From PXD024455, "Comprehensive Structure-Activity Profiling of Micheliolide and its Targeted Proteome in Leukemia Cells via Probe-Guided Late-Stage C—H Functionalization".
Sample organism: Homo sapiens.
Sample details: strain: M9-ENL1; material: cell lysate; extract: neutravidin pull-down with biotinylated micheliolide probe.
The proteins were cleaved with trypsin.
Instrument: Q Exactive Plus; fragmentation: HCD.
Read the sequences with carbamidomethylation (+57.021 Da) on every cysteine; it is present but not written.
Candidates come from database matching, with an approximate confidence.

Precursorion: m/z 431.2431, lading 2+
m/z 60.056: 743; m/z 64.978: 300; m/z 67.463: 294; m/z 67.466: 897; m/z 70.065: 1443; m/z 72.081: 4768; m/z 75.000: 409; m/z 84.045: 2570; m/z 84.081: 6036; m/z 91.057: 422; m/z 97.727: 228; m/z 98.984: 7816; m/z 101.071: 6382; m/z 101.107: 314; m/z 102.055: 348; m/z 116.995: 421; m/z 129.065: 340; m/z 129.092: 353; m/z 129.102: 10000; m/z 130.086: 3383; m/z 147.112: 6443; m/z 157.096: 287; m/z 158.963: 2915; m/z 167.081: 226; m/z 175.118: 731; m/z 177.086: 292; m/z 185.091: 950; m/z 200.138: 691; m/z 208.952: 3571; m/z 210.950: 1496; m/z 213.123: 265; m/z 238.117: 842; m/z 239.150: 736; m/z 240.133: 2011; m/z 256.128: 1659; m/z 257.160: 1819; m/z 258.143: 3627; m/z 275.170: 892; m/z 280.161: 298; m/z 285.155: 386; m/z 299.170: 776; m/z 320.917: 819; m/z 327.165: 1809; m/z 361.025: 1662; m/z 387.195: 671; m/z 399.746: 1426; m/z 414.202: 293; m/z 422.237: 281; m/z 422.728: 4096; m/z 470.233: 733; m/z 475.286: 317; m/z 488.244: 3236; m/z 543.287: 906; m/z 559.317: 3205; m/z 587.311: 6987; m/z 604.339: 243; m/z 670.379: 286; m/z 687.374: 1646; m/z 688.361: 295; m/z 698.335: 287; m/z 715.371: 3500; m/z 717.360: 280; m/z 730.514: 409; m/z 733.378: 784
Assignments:
m/z 72.081: imm. V
m/z 84.045: imm. E-H2O
m/z 84.081: imm. K-NH3
m/z 101.071: imm. Q
m/z 101.107: imm. K
m/z 102.055: imm. E
m/z 129.102: y1-H2O+
m/z 130.086: y1-NH3+
m/z 147.112: y1+
m/z 257.160: y2-H2O+
m/z 258.143: y2-NH3+
m/z 275.170: y2+
m/z 285.155: b5-H2O++
m/z 387.195: b3+
m/z 422.237: precursor-H2O++
m/z 422.728: precursor-NH3++
m/z 470.233: b4-H2O+
m/z 475.286: y4+
m/z 488.244: b4+
m/z 559.317: a5+
m/z 587.311: b5+
m/z 687.374: a6+
m/z 715.371: b6+
Proposed peptide: RTETVQK
ID confidence: weak
Close rivals: TRETVQK (very weak)
Observed mass: 860.472 Da